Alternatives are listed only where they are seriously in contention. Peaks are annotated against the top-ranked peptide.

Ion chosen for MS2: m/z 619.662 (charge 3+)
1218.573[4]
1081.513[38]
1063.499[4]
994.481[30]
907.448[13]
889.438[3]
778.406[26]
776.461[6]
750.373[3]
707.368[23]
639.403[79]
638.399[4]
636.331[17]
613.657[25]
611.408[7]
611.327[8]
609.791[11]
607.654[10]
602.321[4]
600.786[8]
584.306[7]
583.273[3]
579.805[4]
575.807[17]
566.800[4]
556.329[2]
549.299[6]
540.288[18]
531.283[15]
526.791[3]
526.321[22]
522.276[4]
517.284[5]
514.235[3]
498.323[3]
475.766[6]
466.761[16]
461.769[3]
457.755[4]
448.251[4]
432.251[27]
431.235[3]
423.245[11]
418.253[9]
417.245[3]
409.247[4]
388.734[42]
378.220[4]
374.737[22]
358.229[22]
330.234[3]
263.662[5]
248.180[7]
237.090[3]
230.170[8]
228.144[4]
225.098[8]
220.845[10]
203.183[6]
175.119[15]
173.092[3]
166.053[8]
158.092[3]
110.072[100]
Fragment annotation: 110.072 -> imm H, 158.092 -> y1-NH3, 173.092 -> internal TA, 175.119 -> y1, 225.098 -> internal HS, 230.170 -> cleaved tag, 330.234 -> a1, 358.229 -> b1, 388.734 -> b5 2+, 423.245 -> b6-H2O 2+, 432.251 -> b6 2+, 448.251 -> y4, 466.761 -> b7-H2O 2+, 475.766 -> b7 2+, 498.323 -> a3, 526.321 -> b3, 531.283 -> y5-H2O, 540.288 -> b8 2+, 549.299 -> y5, 566.800 -> b9-H2O 2+, 575.807 -> b9 2+, 600.786 -> y12-H2O 2+, 602.321 -> b10-H2O 2+, 609.791 -> y12 2+, 611.327 -> b10 2+, 611.408 -> a4, 613.657 -> parent-H2O 3+, 636.331 -> y6, 639.403 -> b4, 707.368 -> y7, 750.373 -> y15 2+, 776.461 -> b5, 778.406 -> y8, 889.438 -> y9-H2O, 907.448 -> y9, 994.481 -> y10, 1063.499 -> y11-H2O, 1081.513 -> y11, 1218.573 -> y12
Suggested sequence: (tmt)-QPALHSSEAASTATTR (0.99)
Mods: a TMT 6/10/11-plex tag on the N-terminus
Share of listed intensity explained: 83%
Order not fixed by the main ion series: P2-A3, A13-T15

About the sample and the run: Taxonomy: Oceanidesulfovibrio marinus. Enzyme: trypsin. Tandem mass spectra were obtained on Q Exactive Plus by means of HCD fragmentation.